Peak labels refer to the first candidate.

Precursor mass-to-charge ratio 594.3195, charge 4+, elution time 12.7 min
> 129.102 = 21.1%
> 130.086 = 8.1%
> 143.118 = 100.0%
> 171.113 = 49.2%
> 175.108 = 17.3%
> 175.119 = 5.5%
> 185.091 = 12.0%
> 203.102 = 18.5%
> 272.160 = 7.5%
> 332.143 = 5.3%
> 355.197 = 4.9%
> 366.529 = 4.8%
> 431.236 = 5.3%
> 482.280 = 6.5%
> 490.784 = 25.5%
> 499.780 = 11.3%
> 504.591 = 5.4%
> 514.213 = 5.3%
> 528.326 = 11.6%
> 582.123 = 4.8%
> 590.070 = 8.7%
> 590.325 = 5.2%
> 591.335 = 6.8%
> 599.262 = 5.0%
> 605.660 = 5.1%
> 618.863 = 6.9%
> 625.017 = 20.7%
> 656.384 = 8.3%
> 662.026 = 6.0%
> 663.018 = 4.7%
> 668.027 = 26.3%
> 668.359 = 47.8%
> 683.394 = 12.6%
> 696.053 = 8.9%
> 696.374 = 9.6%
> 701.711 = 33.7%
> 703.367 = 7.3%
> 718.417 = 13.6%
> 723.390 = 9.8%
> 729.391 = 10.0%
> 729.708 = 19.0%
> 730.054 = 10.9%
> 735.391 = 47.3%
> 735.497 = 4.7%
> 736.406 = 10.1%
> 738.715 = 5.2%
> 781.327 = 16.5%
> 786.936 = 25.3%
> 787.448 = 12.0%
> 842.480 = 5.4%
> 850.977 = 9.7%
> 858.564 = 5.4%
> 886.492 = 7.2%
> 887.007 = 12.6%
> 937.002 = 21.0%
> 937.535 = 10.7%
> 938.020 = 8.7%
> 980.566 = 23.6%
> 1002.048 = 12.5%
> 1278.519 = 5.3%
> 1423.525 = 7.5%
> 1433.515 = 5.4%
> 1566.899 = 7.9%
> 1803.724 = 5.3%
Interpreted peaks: y1 at 175.119, y4 at 528.326, y5 at 656.384, y8 at 980.566, y8^2 at 490.784, y11^2 at 618.863, y13^2 at 718.417, y14^2 at 786.936, y15^2 at 850.977, y16^2 at 886.492, y16^3 at 591.335, y17^2 at 937.002, y17^3 at 625.017, y18^3 at 668.027, y19^3 at 701.711, y20^3 at 735.391, b2 at 171.113, b3 at 272.160, y8-NH3^2 at 482.280, b4-H2O at 355.197, a2 at 143.118, precursor-NH3^4 at 590.070, internal-TT-CO at 175.108, internal-TT-H2O at 185.091, internal-TT at 203.102, internal-TTE at 332.143, precursor-NH3^4 isotope at 590.325, y18^3 isotope at 668.359
Shortlist:
#1 AVTTETAQHAQGAKPQVQPQKR, confident, 99%
Calculated monoisotopic mass: 2373.2513 Da; Matched intensity: 65%; Cleavages seen: 13 of 21; From protein: Ferrochelatase, mitochondrial (FECH, P22830); Protein's organism: Homo sapiens

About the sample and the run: The biological material was derived from Homo sapiens. Acquired with HCD fragmentation.